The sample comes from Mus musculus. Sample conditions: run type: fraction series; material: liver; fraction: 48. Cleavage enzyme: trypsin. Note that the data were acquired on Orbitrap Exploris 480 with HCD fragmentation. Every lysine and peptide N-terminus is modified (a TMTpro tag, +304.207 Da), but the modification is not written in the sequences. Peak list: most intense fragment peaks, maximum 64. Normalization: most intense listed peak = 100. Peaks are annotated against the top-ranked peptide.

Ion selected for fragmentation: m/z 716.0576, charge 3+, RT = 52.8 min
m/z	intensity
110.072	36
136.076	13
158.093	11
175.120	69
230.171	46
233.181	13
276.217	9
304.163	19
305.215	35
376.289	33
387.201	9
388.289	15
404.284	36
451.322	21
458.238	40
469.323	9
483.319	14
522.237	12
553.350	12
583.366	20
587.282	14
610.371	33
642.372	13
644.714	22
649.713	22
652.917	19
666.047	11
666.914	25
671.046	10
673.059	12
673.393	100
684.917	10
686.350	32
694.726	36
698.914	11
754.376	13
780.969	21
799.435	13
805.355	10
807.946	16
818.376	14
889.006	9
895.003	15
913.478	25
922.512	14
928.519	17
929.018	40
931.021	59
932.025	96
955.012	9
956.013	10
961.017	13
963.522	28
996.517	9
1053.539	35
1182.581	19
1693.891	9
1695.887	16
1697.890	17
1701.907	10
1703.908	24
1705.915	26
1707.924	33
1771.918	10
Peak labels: 158.093 (y1-17), 175.120 (y1), 304.163 (y2), 305.215 (whole tag), 376.289 (a1), 387.201 (y3-64), 404.284 (b1), 458.238 (y4-64), 483.319 (b3^2), 522.237 (y4), 587.282 (y5-64), 642.372 (b6^2), 686.350 (y6-64), 694.726 (precursor-64^3), 698.914 (b7^2), 799.435 (y7-64), 913.478 (y8-64)
Top hit: VKEGM[Oxidation]NIVEAM[Oxidation]ER
Est. probability: 99%
Could also be: none found
Modifications: oxidation on M5 and oxidation on M11
Mass error: +4.2 ppm
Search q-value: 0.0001
Observed mass: 2145.151 Da
Residues the ladder does not order: K2-E3, G4-N6, V8-E9, A10-M11